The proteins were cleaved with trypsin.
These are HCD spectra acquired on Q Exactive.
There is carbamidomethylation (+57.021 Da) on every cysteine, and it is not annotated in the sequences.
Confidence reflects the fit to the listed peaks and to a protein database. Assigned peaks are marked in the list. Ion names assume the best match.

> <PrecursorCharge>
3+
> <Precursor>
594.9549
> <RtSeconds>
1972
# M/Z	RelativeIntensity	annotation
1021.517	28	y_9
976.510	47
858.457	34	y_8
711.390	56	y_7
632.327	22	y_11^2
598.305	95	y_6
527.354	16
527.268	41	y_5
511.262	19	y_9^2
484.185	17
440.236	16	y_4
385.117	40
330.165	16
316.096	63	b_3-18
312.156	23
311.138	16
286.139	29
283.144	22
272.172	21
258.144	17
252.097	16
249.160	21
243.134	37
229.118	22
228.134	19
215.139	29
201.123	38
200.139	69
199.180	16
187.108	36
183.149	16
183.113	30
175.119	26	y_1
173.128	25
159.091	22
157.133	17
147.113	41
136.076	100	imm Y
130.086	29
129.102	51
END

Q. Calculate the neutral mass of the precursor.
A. 1781.843 Da, where the mass equals 3 times (m/z − 1.00728).

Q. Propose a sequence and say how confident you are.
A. EGM(+15.99)SVLEYFIASHGAR
Certainty: high, 99%

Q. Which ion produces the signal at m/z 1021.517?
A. Peak m/z 1021.517 -> y_9: the last 9 residues (YFIASHGAR), charge 1+.

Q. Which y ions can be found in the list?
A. y1, y4, y5, y6, y7, y8, y9 and y11.

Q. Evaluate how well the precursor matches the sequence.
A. Calc. m/z 594.9542, error +1.2 ppm.